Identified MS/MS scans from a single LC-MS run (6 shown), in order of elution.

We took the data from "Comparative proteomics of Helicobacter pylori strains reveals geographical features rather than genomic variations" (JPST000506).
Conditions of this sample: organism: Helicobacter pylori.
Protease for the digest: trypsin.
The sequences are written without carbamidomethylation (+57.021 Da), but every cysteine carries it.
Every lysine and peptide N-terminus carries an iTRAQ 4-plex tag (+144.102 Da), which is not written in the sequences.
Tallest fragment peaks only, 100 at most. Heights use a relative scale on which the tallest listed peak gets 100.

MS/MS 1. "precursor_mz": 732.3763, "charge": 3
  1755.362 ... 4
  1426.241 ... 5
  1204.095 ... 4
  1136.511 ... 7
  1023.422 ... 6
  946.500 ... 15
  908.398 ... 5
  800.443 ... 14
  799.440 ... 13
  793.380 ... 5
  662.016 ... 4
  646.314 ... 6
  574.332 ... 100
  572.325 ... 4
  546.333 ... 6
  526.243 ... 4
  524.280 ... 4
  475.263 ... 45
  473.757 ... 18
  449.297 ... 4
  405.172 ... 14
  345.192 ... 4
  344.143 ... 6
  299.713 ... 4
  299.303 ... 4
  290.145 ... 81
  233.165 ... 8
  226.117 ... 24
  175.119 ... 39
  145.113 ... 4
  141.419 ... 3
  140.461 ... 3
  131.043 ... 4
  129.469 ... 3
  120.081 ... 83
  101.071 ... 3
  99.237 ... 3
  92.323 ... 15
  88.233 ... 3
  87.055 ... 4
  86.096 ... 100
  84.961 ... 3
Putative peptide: TTQVPQFILDDFIQN[Deamidated]DR [almost certain]
Intensity explained: 83%
Assigned peaks: y1+ at 175.119 | y2+ at 290.145 | y3+ at 405.172 | y5+ at 646.314 | y6+ at 793.380 | y7+ at 908.398 | y8+ at 1023.422 | y9+ at 1136.511 | b3+ at 475.263 | b4+ at 574.332 | b6+ at 799.440 | b7+ at 946.500 | a4+ at 546.333 | int. PQ at 226.117 | int. LDD at 344.143 | immonium L/I at 86.096 | immonium Q at 101.071 | immonium F at 120.081 | b6+ 13C at 800.443

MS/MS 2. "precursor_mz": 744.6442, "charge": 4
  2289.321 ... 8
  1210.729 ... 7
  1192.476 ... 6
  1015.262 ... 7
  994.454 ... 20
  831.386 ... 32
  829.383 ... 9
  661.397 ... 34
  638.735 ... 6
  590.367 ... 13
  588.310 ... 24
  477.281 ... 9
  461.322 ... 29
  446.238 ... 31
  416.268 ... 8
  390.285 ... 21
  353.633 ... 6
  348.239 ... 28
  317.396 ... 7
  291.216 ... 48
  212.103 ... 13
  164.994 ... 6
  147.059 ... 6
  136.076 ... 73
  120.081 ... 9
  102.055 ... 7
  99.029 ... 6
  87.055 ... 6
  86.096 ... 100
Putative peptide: TAVGDEGGYAPNLGSNAEALAVIAEAVK [highly likely]
Intensity explained: 74%
Assigned peaks: y1+ at 291.216 | y2+ at 390.285 | y3+ at 461.322 | y4+ at 590.367 | y5+ at 661.397 | b3+ at 416.268 | b5+ at 588.310 | b8+ at 831.386 | b9+ at 994.454 | int. PN at 212.103 | immonium L/I at 86.096 | immonium N at 87.055 | immonium E at 102.055 | immonium Y at 136.076

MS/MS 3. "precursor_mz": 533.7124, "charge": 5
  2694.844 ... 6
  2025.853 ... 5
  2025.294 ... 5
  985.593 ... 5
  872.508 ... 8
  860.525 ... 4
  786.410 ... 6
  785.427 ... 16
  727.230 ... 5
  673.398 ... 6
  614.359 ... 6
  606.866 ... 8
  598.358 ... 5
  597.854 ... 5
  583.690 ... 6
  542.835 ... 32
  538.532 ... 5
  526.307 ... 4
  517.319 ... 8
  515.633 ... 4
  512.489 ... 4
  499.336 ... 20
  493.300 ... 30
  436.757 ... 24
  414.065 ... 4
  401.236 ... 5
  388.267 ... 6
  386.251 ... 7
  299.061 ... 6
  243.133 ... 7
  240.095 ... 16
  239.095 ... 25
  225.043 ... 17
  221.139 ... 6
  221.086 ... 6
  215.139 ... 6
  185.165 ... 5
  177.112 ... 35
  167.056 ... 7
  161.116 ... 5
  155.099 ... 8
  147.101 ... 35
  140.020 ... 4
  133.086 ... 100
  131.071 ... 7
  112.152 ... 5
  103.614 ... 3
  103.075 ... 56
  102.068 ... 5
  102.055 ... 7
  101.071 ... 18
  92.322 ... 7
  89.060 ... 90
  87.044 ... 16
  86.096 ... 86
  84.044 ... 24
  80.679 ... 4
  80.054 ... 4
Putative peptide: LQLN[Deamidated]GNLQLELAQVLAQERPK [highly likely]
Intensity explained: 36%
Assigned peaks: y2+ at 388.267 | y5++ at 401.236 | y6+ at 872.508 | y6++ at 436.757 | y7+ at 985.593 | y7++ at 493.300 | y8++ at 542.835 | y9++ at 606.866 | b2+ at 386.251 | b3+ at 499.336 | b4+ at 614.359 | b6+ at 785.427 | y9-H2O++ at 597.854 | y9-NH3++ at 598.358 | immonium E-H2O at 84.044 | immonium L/I at 86.096 | immonium Q at 101.071 | immonium E at 102.055

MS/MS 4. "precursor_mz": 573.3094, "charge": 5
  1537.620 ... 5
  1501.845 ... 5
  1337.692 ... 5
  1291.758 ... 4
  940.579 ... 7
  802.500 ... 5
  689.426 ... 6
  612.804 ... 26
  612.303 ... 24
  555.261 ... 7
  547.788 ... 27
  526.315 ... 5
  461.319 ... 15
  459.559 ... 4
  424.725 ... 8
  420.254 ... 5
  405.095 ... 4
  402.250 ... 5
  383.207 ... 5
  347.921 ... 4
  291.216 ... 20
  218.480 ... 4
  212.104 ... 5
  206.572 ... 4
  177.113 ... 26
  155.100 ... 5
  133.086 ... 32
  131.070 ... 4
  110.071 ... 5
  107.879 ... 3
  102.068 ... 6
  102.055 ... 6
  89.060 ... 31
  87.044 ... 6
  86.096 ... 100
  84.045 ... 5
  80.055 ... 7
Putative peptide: GDTHPLTLDEILDETQHLDIGLK via the M+1 peak [highly likely]
Intensity explained: 58%
Assigned peaks: y1+ at 291.216 | y3+ at 461.319 | y5+ at 689.426 | y6+ at 802.500 | b4+ at 555.261 | b6++ at 383.207 | b9++ at 547.788 | b10++ at 612.303 | b7-H2O++ at 424.725 | immonium E-H2O at 84.045 | immonium L/I at 86.096 | immonium E at 102.055 | immonium H at 110.071 | b10++ 13C at 612.804

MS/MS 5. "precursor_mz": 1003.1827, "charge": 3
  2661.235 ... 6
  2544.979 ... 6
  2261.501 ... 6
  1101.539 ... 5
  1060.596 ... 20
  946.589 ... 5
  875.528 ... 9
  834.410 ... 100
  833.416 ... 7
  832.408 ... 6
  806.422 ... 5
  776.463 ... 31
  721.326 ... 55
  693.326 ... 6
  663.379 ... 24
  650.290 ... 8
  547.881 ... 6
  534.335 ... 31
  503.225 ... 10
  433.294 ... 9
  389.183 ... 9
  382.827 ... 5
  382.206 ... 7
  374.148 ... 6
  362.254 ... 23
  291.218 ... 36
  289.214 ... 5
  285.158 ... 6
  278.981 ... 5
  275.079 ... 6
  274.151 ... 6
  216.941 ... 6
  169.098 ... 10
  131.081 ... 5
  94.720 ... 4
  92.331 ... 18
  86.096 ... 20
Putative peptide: EN[Deamidated]NFALPAVNCVGTDSINAVLETAAK [highly likely] / ENN[Deamidated]FALPAVNCVGTDSINAVLETAAK [less likely]
Intensity explained: 81%
Assigned peaks (best match): y1+ at 291.218 | y2+ at 362.254 | y3+ at 433.294 | y4+ at 534.335 | y5+ at 663.379 | y6+ at 776.463 | y7+ at 875.528 | y9+ at 1060.596 | b1+ at 274.151 | b2+ at 389.183 | b3+ at 503.225 | b4+ at 650.290 | b5+ at 721.326 | b6+ at 834.410 | a6+ at 806.422 | int. PA at 169.098 | int. NC at 275.079 | int. AVN at 285.158 | int. VNC at 374.148 | int. PAVN at 382.206 | immonium L/I at 86.096

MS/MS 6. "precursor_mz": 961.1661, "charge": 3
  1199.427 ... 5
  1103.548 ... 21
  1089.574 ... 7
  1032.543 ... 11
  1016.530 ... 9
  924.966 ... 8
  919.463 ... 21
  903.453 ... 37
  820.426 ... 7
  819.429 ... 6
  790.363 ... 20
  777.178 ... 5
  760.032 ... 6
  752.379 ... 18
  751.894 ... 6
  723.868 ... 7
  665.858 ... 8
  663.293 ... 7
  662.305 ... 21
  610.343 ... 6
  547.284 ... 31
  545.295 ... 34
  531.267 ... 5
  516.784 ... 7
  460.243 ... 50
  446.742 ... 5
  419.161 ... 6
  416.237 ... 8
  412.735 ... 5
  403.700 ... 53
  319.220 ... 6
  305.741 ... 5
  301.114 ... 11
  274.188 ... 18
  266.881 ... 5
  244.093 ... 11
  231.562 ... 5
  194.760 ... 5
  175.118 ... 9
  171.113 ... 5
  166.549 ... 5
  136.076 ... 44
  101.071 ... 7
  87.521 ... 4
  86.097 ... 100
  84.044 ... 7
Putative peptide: RN[Deamidated]DFQLIGIQDGYLSLLQDSGEVR [almost certain]
Intensity explained: 83%
Assigned peaks: y1+ at 175.118 | y2+ at 274.188 | y4+ at 460.243 | y5+ at 547.284 | y6+ at 662.305 | y7+ at 790.363 | y8+ at 903.453 | y9+ at 1016.530 | y10+ at 1103.548 | b2+ at 416.237 | b3+ at 531.267 | b5++ at 403.700 | b6+ at 919.463 | b7+ at 1032.543 | b7++ at 516.784 | b8+ at 1089.574 | b8++ at 545.295 | b10++ at 665.858 | b12++ at 751.894 | b15-NH3++ at 924.966 | int. IG at 171.113 | int. QD at 244.093 | int. QDG at 301.114 | immonium E-H2O at 84.044 | immonium L/I at 86.097 | immonium Q at 101.071 | immonium Y at 136.076